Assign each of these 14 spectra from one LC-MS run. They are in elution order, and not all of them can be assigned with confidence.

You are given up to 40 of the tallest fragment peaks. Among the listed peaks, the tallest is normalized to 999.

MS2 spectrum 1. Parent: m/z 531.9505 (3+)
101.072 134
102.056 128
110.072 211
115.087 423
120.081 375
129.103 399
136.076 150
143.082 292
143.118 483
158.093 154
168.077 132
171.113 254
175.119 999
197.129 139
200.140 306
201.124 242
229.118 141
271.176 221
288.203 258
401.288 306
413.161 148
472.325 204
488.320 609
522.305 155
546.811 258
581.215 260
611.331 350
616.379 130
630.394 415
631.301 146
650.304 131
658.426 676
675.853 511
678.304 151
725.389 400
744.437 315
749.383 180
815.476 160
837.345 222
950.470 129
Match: [+57.0215]-GINHDQDVGISILR
How sure: doubtful, 35%
Lower-ranked matches: GINH[+57.0215]DQDVGISILR [doubtful, 25%]; GINHDQD[+57.0215]VGISILR [doubtful, 5%]; GINHD[+57.0215]QDVGISILR [doubtful, 5%]
Fragment matches for the leading candidate: 175.12 y1 | 288.20 y2 | 401.29 y3 | 488.32 y4 | 658.43 y6 | 837.35 b7 | 158.09 y1-NH3 | 271.18 y2-NH3 | 200.14 a2 | 101.07 imm(Q) | 110.07 imm(H)

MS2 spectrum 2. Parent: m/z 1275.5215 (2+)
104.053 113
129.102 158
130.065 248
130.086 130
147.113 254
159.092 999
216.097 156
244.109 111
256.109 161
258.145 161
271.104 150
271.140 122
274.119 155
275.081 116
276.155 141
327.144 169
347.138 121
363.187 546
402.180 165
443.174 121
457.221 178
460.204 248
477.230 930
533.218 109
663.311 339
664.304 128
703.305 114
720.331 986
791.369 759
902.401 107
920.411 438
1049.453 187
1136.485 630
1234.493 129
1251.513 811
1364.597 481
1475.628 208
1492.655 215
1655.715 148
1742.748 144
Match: WSAGMGGC[+57.0215]SYQIDSEEAGWNSEK selected as M+1
How sure: confident, 99%
Chemical formula: C107H153N29O40S2
Share of listed intensity explained: 92%
Fragment matches: 147.11 y1 | 276.16 y2 | 363.19 y3 | 477.23 y4 | 663.31 y5 | 720.33 y6 | 791.37 y7 | 920.41 y8 | 1049.45 y9 | 1136.49 y10 | 1251.51 y11 | 1364.60 y12 | 1492.66 y13 | 1655.72 y14 | 1742.75 y15 | 274.12 b2 | 402.18 b4 | 533.22 b5 | 129.10 y1-H2O | 130.09 y1-NH3 | 258.15 y2-H2O | 460.20 y4-NH3 | 703.31 y6-NH3 | 902.40 y8-H2O | 1234.49 y11-NH3 | 1475.63 y13-NH3 | 256.11 b2-H2O | 327.14 b3-H2O | 216.10 internal SAG | 244.11 internal GW | 275.08 internal GGC[+57.0215] | 347.14 internal SAGM | 104.05 imm(M) | 159.09 imm(W)

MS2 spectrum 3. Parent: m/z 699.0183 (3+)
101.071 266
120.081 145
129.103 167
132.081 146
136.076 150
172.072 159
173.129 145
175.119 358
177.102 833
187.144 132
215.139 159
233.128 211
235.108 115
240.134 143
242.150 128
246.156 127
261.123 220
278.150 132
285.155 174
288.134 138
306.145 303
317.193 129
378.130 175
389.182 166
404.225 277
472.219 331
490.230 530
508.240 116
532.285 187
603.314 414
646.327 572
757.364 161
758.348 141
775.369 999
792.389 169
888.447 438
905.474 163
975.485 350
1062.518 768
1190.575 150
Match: [+57.0215]-FTTTIGNLQSSIENQSAAR
How sure: leaning, 70%
Fragment matches: 175.12 y1 | 246.16 y2 | 317.19 y3 | 404.23 y4 | 532.29 y5 | 646.33 y6 | 775.37 y7 | 888.45 y8 | 975.49 y9 | 1062.52 y10 | 1190.58 y11 | 306.15 b2 | 508.24 b4 | 792.39 b7 | 905.47 b8 | 757.36 y7-H2O | 758.35 y7-NH3 | 288.13 b2-H2O | 389.18 b3-H2O | 490.23 b4-H2O | 603.31 b5-H2O | 177.10 a1 | 278.15 a2 | 172.07 internal GN | 187.14 internal TI-CO | 215.14 internal TI | 242.15 internal LQ | 285.16 internal IGN | 101.07 imm(Q) | 120.08 imm(F)

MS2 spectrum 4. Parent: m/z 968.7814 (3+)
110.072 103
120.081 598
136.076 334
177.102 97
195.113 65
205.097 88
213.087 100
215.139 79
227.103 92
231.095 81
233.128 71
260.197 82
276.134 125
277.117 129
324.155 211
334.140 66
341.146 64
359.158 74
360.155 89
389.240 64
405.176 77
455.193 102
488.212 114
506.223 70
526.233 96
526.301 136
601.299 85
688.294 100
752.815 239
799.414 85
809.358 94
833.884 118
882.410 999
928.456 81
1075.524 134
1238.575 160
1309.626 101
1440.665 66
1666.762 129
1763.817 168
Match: AGFETLTEAGYPPEMAYFEC[+57.0215]LHELK selected as M+1
How sure: confident, 99%
Chemical formula: C132H191N29O41S2
Share of listed intensity explained: 83%
Fragment matches: 260.20 y2 | 389.24 y3 | 526.30 y4 | 799.41 y6 | 928.46 y7 | 1075.52 y8 | 1309.63 y10 | 1440.67 y11 | 1666.76 y13 | 833.88 y13²⁺ | 1763.82 y14 | 882.41 y14²⁺ | 276.13 b3 | 405.18 b4 | 506.22 b5 | 488.21 b5-H2O | 601.30 b6-H2O | 177.10 internal GF-CO | 195.11 internal PP | 205.10 internal GF | 215.14 internal TL | 227.10 internal PE | 277.12 internal FE | 324.16 internal PPE | 334.14 internal GFE | 359.16 internal TEAG | 455.19 internal PPEM | 526.23 internal PPEMA | 110.07 imm(H) | 120.08 imm(F) | 136.08 imm(Y)

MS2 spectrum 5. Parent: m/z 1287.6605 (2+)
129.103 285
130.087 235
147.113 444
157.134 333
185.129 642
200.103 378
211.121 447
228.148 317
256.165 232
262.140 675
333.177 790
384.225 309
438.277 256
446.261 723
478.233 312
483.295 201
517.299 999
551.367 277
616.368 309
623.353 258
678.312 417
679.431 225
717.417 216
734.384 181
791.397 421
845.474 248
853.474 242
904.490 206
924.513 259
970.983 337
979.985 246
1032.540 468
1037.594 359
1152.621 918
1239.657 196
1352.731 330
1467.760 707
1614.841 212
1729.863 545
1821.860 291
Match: no reliable match

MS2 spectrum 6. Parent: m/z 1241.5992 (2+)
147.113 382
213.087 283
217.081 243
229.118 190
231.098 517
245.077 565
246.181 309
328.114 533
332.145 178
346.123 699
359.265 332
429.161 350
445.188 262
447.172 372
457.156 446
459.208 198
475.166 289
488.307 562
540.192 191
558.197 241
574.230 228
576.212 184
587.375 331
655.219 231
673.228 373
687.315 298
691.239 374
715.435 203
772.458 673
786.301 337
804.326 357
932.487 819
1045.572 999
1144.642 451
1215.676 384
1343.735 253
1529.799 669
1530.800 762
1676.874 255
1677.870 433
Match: DETETDLFGEQAVLC[+57.0215]GGAVELVK selected as M+2
How sure: confident, 99%
Chemical formula: C106H170N26O40S
Share of listed intensity explained: 86%
Fragment matches: 147.11 y1 | 246.18 y2 | 359.27 y3 | 488.31 y4 | 587.38 y5 | 715.44 y7 | 772.46 y8 | 932.49 y9 | 1045.57 y10 | 1144.64 y11 | 1215.68 y12 | 1343.74 y13 | 1529.80 y15 | 1676.87 y16 | 245.08 b2 | 346.12 b3 | 475.17 b4 | 576.21 b5 | 691.24 b6 | 804.33 b7 | 328.11 b3-H2O | 457.16 b4-H2O | 673.23 b6-H2O | 217.08 a2 | 447.17 a4 | 213.09 internal ET-H2O | 229.12 internal DL | 231.10 internal ET | 332.15 internal TET | 459.21 internal ETDL | 1530.80 y15 iso1 | 1677.87 y16 iso1

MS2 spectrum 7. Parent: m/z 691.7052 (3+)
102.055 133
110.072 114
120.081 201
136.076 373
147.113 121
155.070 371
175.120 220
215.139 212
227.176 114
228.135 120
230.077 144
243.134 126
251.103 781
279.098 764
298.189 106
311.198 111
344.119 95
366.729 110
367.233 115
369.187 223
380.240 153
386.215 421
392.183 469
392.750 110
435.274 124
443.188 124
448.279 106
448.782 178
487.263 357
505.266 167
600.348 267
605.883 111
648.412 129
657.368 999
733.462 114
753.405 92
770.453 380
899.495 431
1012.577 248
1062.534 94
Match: DYLLLNDNVIELGLTPNR selected as M+1
How sure: fairly confident, 95%
Chemical formula: C92H150N24O30
Share of listed intensity explained: 74%
Fragment matches: 175.12 y1 | 386.22 y3 | 487.26 y4 | 600.35 y5 | 657.37 y6 | 770.45 y7 | 899.50 y8 | 1012.58 y9 | 279.10 b2 | 392.18 b3 | 505.27 b4 | 369.19 y3-NH3 | 251.10 a2 | 215.14 internal LT | 227.18 internal LL | 228.14 internal LN | 230.08 internal ND | 243.13 internal IE | 344.12 internal NDN | 443.19 internal NDNV | 102.06 imm(E) | 136.08 imm(Y)

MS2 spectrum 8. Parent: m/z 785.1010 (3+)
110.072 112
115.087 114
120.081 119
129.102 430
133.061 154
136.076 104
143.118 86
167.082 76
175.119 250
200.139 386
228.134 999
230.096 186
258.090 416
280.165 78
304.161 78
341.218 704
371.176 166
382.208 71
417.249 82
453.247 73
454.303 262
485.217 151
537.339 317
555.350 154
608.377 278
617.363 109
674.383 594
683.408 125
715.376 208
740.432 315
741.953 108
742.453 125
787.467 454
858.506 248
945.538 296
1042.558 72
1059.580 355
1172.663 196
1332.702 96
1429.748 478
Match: [+57.0215]-VAILTAGGLAPC[+57.0215]LNSAIGSLIER
How sure: leaning, 75%
Fragment matches: 175.12 y1 | 304.16 y2 | 417.25 y3 | 617.36 y5 | 674.38 y6 | 787.47 y7 | 858.51 y8 | 945.54 y9 | 1059.58 y10 | 1172.66 y11 | 1332.70 y12 | 1429.75 y13 | 715.38 y13²⁺ | 228.13 b2 | 341.22 b3 | 454.30 b4 | 555.35 b5 | 683.41 b7 | 740.43 b8 | 1042.56 y10-NH3 | 537.34 b5-H2O | 608.38 b6-H2O | 129.10 a1 | 200.14 a2 | 230.10 internal PC[+57.0215]-CO | 258.09 internal PC[+57.0215] | 371.18 internal PC[+57.0215]L | 485.22 internal PC[+57.0215]LN

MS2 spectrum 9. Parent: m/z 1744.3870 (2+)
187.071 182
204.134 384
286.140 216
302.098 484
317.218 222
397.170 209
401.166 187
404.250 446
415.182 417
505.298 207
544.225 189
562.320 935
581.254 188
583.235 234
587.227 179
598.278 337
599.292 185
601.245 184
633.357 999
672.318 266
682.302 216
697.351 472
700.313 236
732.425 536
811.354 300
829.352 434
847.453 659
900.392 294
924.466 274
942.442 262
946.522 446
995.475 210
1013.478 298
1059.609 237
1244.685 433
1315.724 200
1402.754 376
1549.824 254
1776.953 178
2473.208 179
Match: LGEDEGVELAPGSELNVNLFSAGQIVDVAGTSIGK selected as M+2
How sure: fairly confident, 95%
Chemical formula: C151H245N39O55
Share of listed intensity explained: 84%
Fragment matches: 204.13 y2 | 317.22 y3 | 404.25 y4 | 505.30 y5 | 562.32 y6 | 633.36 y7 | 732.43 y8 | 847.45 y9 | 946.52 y10 | 1059.61 y11 | 1244.69 y13 | 1315.72 y14 | 1402.75 y15 | 1549.82 y16 | 1776.95 y18 | 415.18 b4 | 544.23 b5 | 601.25 b6 | 700.31 b7 | 829.35 b8 | 942.44 b9 | 1013.48 b10 | 397.17 b4-H2O | 583.24 b6-H2O | 682.30 b7-H2O | 811.35 b8-H2O | 995.48 b10-H2O | 672.32 a7 | 187.07 internal GE | 286.14 internal EGV | 302.10 internal GED | 401.17 internal DEGV

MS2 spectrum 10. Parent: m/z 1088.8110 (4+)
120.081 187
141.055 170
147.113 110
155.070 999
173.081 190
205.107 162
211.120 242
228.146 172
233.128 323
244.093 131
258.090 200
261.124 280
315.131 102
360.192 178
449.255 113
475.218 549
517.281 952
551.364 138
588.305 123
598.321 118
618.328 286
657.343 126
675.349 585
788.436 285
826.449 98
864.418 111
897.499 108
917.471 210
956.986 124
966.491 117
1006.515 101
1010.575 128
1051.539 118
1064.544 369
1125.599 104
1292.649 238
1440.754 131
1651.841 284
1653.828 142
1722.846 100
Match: ARPLIQM[+15.9949]ALDSLDFN[+0.9840]QTVALADQVAPYVDIFEIGTPC[+57.0215]IK selected as M+2
How sure: tentative, 45%
Lower-ranked matches: ARPLIQM[+15.9949]ALDSLDFNQTVALADQVAPYVDIFEIGTPC[+57.0215]IK selected as M+3 [doubtful, 30%]; ARPLIQM[+15.9949]ALDSLDFNQ[+0.9840]TVALADQVAPYVDIFEIGTPC[+57.0215]IK selected as M+2 [doubtful, 10%]
Fragment matches for the leading candidate: 147.11 y1 | 517.28 y4 | 618.33 y5 | 675.35 y6 | 788.44 y7 | 917.47 y8 | 1064.54 y9 | 1292.65 y11 | 1651.84 y14 | 1722.85 y15 | 228.15 b2 | 551.36 b5 | 826.45 b7 | 897.50 b8 | 449.26 b8²⁺ | 1010.58 b9 | 1125.60 b10 | 1440.75 b13 | 966.49 b17²⁺ | 1051.54 b19²⁺ | 657.34 y6-H2O | 211.12 b2-NH3 | 598.32 b11-NH3²⁺ | 233.13 internal PY-CO | 244.09 internal N[+0.9840]Q | 258.09 internal PC[+57.0215] | 261.12 internal PY | 315.13 internal ADQ | 360.19 internal PYV | 475.22 internal PYVD | 588.31 internal PYVDI | 120.08 imm(F)

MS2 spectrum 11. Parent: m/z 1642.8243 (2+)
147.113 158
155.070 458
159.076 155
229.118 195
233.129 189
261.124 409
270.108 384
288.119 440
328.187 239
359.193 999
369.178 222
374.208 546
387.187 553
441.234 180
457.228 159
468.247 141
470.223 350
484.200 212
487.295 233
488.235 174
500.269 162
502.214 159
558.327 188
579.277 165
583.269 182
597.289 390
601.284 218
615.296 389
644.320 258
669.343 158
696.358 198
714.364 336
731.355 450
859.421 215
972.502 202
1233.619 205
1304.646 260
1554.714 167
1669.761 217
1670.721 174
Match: GTEVLDVPYLLATQIDSYANFLQSGVEPDK selected as M+2
How sure: fairly confident, 95%
Chemical formula: C148H228N34O50
Share of listed intensity explained: 80%
Fragment matches: 147.11 y1 | 359.19 y3 | 488.24 y4 | 644.32 y6 | 731.36 y7 | 859.42 y8 | 972.50 y9 | 1233.62 y11 | 1304.65 y12 | 1669.76 y15 | 159.08 b2 | 288.12 b3 | 387.19 b4 | 500.27 b5 | 615.30 b6 | 714.36 b7 | 470.22 y4-H2O | 270.11 b3-H2O | 369.18 b4-H2O | 597.29 b6-H2O | 696.36 b7-H2O | 229.12 internal EV | 233.13 internal PY-CO | 261.12 internal PY | 328.19 internal VLD | 374.21 internal PYL | 457.23 internal EVLD | 487.30 internal PYLL | 558.33 internal PYLLA

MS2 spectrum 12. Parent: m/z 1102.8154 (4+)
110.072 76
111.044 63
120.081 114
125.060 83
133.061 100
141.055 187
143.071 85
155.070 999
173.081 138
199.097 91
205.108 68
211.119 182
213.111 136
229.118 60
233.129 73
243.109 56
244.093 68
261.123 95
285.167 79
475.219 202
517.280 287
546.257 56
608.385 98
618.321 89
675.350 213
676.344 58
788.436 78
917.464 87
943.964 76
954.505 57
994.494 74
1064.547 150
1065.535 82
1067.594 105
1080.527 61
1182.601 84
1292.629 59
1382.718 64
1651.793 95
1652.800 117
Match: ARPLIQM[+15.9949]ALDSLDFN[+0.9840]QTVELADKVAPYVDIFEIGTPC[+57.0215]IK
How sure: tentative, 40%
Lower-ranked matches: ARPLIQM[+15.9949]ALDSLDFNQ[+0.9840]TVELADKVAPYVDIFEIGTPC[+57.0215]IK [doubtful, 10%]; ARPLIQ[+0.9840]M[+15.9949]ALDSLDFNQTVELADKVAPYVDIFEIGTPC[+57.0215]IK [doubtful, 10%]
Fragment matches for the leading candidate: 517.28 y4 | 618.32 y5 | 675.35 y6 | 788.44 y7 | 917.46 y8 | 1064.55 y9 | 1080.53 b19²⁺ | 211.12 b2-NH3 | 475.22 internal PYVD | 120.08 imm(F)

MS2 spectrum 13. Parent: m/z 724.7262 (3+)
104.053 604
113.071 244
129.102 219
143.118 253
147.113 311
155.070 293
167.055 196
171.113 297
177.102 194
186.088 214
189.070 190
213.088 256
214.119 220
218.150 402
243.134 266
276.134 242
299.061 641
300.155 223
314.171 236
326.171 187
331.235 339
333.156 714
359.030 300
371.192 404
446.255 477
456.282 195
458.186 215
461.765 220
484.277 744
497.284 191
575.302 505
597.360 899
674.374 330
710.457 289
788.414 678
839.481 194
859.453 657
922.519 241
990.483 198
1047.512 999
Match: IGIEALIETALGMANVEDIAK selected as M+1
How sure: confident, 99%
Chemical formula: C95H163N23O32S
Share of listed intensity explained: 73%
Fragment matches: 147.11 y1 | 218.15 y2 | 331.24 y3 | 446.26 y4 | 575.30 y5 | 674.37 y6 | 788.41 y7 | 859.45 y8 | 990.48 y9 | 1047.51 y10 | 171.11 b2 | 484.28 b5 | 597.36 b6 | 839.48 b8 | 129.10 y1-H2O | 922.52 b9-H2O | 143.12 a2 | 456.28 a5 | 186.09 internal AN | 189.07 internal GM | 214.12 internal NV | 243.13 internal IE | 300.16 internal GIE | 314.17 internal IEA | 371.19 internal GIEA | 458.19 internal NVED | 104.05 imm(M)

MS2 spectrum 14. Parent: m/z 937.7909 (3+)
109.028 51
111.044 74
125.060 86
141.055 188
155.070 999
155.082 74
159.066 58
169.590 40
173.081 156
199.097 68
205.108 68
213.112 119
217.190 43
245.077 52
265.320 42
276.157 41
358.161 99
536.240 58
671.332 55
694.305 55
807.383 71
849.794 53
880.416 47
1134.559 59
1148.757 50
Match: EDILEAVANMTVM[+15.9949]EIVDLISAMEEK selected as M+2
How sure: tentative, 50%
Lower-ranked matches: EDILEAVANM[+15.9949]TVMEIVDLISAMEEK selected as M+2 [tentative, 40%]
Fragment matches for the leading candidate: 276.16 y2 | 536.24 y4 | 694.31 y6 | 807.38 y7 | 1134.56 y10 | 245.08 b2 | 358.16 b3 | 671.33 b6

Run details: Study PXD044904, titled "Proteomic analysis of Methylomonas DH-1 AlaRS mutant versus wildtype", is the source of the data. Species: Methylomonas sp. Experimental condition: strain: DH-1; material: cells; medium: nitrate mineral salts medium with 20% methane. Cleaved with trypsin. Acquisition: HCD on Q Exactive Plus.